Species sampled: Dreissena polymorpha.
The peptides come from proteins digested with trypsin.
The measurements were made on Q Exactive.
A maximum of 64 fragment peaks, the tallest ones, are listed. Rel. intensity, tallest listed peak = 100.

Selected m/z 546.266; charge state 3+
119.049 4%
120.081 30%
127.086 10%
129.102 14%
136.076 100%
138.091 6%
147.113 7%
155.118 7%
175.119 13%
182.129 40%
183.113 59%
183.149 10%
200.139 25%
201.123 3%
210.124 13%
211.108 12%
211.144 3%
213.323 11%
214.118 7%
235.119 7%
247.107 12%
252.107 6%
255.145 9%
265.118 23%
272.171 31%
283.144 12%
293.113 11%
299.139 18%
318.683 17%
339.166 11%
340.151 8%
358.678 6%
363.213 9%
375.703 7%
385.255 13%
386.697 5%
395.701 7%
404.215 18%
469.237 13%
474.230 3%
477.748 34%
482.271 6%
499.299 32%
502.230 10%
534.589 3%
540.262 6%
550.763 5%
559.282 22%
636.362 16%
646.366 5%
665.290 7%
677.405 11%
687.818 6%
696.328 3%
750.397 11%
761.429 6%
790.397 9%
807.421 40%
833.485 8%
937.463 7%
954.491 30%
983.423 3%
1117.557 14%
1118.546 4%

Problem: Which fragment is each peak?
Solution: y1 +R 175.119, y2 +P 272.171, y3 +L 385.255, y4 +N 499.299, y5 +H 636.362, y5++ 318.683, y6 +N 750.397, y6++ 375.703, y7 +G 807.421, y7++ 404.215, y8 +F 954.491, y8++ 477.748, y9 +Y 1117.557, y9++ 559.282, y2-NH3 255.145, y4-NH3 482.271, y7-NH3 790.397, y7-NH3++ 395.701, y8-NH3 937.463, y8-NH3++ 469.237, y9-NH3++ 550.763, y11-H2O++ 696.328, b2-H2O 210.124, b2-NH3 211.108, b3-H2O 339.166, b3-NH3 340.151, b4-H2O 502.230, b5-H2O 665.290, b8-H2O 983.423, a2 200.139, precursor-H2O+++ 540.262, int LP-CO 183.149, int LP 211.144, int NH 252.107, int EY-CO 265.118, int EY 293.113, immonium F 120.081, immonium Y 136.076

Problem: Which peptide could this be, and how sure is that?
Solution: QVEYYFGNHNLPR (99%)

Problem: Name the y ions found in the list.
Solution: y1, y2, y3, y4, y5, y6, y7, y8 and y9.

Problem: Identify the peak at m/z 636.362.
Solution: At m/z 636.362: y5, corresponding to the last 5 residues (HNLPR), charge 1+.

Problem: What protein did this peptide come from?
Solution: Uncharacterized protein (DPMN_185310, A0A9D4DK61), residues 230 to 242.

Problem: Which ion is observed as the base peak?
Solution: Ion immonium Y is the peak at m/z 136.076: the immonium ion of tyrosine.